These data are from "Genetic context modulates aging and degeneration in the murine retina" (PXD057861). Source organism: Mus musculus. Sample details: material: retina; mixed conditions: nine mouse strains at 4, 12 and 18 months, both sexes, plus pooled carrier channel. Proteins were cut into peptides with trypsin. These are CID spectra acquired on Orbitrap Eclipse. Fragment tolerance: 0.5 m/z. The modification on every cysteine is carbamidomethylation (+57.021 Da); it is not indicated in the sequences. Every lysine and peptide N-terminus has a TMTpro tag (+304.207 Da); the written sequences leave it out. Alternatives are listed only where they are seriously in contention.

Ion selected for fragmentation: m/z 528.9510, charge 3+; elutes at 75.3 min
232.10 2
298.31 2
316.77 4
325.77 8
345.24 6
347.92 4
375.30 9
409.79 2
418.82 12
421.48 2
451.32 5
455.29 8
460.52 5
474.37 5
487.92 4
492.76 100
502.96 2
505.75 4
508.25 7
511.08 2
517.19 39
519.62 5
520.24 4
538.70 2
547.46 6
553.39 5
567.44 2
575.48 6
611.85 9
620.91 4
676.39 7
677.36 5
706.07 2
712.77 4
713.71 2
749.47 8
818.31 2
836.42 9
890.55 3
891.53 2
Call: FTPVCTTELGR
P(correct): 0.99
Modifications: only the fixed ones | Calculated monoisotopic mass: 1583.8302 Da | Cleavages seen: 7 of 10 | Neutral mass: 1583.831 Da
Annotated peaks:
232.10 2 ?
298.31 2 ?
316.77 4 ?
325.77 8 ?
345.24 6 y3
347.92 4 ?
375.30 9 b4²⁺
409.79 2 ?
418.82 12 y7²⁺
421.48 2 ?
451.32 5 ?
455.29 8 b5²⁺
460.52 5 ?
474.37 5 y4
487.92 4 ?
492.76 100 ?
502.96 2 ?
505.75 4 b6²⁺
508.25 7 ?
511.08 2 ?
517.19 39 y9²⁺
519.62 5 ?
520.24 4 ?
538.70 2 ?
547.46 6 ?
553.39 5 b2
567.44 2 y10²⁺
575.48 6 y5
611.85 9 b8-H2O²⁺
620.91 4 b8²⁺
676.39 7 y6
677.36 5 ?
706.07 2 ?
712.77 4 ?
713.71 2 ?
749.47 8 b4
818.31 2 ?
836.42 9 y7
890.55 3 ?
891.53 2 ?